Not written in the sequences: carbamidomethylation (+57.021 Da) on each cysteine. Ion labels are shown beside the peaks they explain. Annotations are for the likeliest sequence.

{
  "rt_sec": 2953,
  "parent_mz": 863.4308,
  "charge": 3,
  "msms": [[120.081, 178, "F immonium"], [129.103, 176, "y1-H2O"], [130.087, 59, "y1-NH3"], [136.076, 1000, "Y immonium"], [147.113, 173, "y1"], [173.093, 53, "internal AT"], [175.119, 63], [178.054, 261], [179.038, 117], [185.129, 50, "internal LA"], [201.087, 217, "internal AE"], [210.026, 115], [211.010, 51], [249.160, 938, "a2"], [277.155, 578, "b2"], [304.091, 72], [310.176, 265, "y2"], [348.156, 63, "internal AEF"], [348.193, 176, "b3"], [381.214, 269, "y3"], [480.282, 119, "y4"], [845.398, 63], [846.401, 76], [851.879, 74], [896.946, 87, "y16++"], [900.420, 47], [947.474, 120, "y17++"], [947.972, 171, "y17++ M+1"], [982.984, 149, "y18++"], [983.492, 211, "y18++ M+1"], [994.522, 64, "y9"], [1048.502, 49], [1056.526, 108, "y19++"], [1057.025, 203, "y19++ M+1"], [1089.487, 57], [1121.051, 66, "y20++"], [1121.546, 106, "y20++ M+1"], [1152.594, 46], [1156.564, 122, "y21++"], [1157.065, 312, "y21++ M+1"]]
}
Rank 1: YLAEFATGNDRK(+27.99)EAAENSLVAYK, leaning, 80%
Neutral mass: 2587.271 Da

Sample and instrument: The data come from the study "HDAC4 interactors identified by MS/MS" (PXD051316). Sample origin: Homo sapiens. Sample conditions: strain: SK-LMS-1; material: cell lysate; genotype: HDAC4-GFP expression; treatment: HDAC4-GFP pull-down (GFP-Trap beads); extract: immunoprecipitate, in-gel trypsin digest; method: nano LC-MS/MS, Top20 data-dependent acquisition. The protein sample was treated with trypsin for digestion. Fragmentation type: HCD.